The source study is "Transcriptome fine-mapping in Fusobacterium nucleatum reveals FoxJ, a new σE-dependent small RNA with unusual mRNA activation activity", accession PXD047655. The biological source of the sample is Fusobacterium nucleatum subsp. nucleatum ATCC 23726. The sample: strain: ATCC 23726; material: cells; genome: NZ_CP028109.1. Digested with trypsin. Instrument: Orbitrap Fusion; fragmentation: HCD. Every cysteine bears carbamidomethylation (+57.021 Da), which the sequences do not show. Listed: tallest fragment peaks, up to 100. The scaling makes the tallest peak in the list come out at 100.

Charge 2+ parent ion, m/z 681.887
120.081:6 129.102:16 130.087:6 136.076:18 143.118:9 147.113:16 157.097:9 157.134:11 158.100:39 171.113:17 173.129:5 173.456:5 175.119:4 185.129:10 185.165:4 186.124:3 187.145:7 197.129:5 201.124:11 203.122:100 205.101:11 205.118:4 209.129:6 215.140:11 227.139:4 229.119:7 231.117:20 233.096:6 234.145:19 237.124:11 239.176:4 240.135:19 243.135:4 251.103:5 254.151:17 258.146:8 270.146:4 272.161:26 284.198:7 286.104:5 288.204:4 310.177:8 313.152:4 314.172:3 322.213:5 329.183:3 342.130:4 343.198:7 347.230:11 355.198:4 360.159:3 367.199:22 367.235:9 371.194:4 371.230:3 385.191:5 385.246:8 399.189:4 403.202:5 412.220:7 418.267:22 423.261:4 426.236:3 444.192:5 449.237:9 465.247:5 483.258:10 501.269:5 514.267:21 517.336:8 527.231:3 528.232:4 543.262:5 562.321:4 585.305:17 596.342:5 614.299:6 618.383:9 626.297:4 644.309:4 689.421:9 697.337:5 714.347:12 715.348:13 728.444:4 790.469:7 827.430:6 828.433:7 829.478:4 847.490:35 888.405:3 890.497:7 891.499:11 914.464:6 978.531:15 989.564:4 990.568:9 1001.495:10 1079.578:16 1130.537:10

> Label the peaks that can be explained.
- y1 +K, 147.113
- y2 +S, 234.145
- y3 +I, 347.230
- y4 +A, 418.267
- y5 +V, 517.336
- y6 +T, 618.383
- y7 +A, 689.421
- y8 +T, 790.469
- y9 +G, 847.490
- y10 +M, 978.531
- y11 +T, 1079.578
- b2 +IG, 171.113
- b3 +I, 284.198
- b4 +T, 385.246
- y1-H2O, 129.102
- y1-NH3, 130.087
- y9-H2O, 829.478
- b4-H2O, 367.235
- b9-H2O, 828.433
- a2, 143.118
- int. GIT-H2O, 254.151
- int. GIT, 272.161
- int. ATVA, 343.198
- int. VAIS, 371.230
- int. GITM, 403.202

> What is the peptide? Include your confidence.
IGITMGTATVAISK
Probability correct: 99%
Another precursor seems to contribute: MVESSLEAFGYK (2+, m/z 680.83): b2 231.117, y2 310.177, b3 360.159, y3 367.199, y4 514.267, y5 585.305, y6 714.347, y7 827.430, y8 914.464, y9 1001.495, y10 1130.537